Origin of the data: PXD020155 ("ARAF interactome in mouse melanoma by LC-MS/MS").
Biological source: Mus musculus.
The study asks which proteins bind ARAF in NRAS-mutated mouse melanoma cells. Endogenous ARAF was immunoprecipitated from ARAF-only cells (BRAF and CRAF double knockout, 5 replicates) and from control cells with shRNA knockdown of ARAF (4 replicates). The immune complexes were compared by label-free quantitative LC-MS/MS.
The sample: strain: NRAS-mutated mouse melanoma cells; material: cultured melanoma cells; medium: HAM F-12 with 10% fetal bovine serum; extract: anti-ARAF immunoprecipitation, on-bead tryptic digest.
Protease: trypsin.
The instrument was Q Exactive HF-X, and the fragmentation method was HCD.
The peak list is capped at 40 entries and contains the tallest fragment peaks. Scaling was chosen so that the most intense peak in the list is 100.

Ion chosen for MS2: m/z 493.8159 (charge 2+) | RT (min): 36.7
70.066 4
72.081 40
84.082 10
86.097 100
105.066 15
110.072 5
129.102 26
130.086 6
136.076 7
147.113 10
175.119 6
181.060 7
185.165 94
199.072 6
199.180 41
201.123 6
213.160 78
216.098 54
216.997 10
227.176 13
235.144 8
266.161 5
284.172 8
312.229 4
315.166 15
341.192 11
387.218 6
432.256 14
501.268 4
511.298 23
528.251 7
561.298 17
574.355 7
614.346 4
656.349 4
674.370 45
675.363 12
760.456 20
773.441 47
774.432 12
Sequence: ILSVADKIK
Match probability: 0.90
Modifications: none
Elemental formula: C45H83N11O13
Calculated mass: 985.6172 Da
Precursor mass error: +0.1 ppm
Observed mass: 985.617 Da
Fragment ions:
y(1)	147.11
y(5)	574.36
y(7)	760.46
b(2)	227.18
y(1)-H2O	129.10
y(1)-NH3	130.09
a(2)	199.18
int ADK	315.17
immonium V	72.08
immonium K-NH3	84.08
immonium L/I	86.10